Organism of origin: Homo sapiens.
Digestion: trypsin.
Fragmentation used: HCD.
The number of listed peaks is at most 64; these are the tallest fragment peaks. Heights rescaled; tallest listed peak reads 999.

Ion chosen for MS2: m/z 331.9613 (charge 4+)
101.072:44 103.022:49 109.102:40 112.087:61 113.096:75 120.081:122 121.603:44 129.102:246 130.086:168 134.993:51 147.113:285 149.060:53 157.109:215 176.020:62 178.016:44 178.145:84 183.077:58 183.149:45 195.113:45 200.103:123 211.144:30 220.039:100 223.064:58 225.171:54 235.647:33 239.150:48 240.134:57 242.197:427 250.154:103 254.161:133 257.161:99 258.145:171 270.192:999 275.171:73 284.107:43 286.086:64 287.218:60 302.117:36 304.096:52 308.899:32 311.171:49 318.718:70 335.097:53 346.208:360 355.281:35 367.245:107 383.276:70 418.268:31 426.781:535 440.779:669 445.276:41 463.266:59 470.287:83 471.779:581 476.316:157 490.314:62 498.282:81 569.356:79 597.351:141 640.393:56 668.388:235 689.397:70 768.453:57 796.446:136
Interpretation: RIIPRPFVAQK 0.99
Mods: none | Molecular formula: C62H105N19O13 | Mass error: +1.6 ppm | Bonds covered: 8 of 10 | Neutral mass: 1323.816 Da | Order not shown by the fragments: R1-I2, P4-R5
Assignments: 101.07 Q immonium, 112.09 R-NH3 immonium, 120.08 F immonium, 129.10 y1-H2O, 130.09 y1-NH3, 147.11 y1, 183.15 internal IP-CO, 200.10 internal AQ, 211.14 internal IP, 242.20 a2, 254.16 internal PR, 257.16 y2-H2O, 258.15 y2-NH3, 270.19 b2, 275.17 y2, 318.72 b5 2+, 346.21 y3, 355.28 a3, 367.25 b6 2+, 383.28 b3, 440.78 b7 2+, 445.28 y4, 463.27 y8-NH3 2+, 471.78 y8 2+, 490.31 b8 2+, 498.28 internal PRPF, 597.35 internal PRPFV, 668.39 internal PRPFVA, 689.40 y6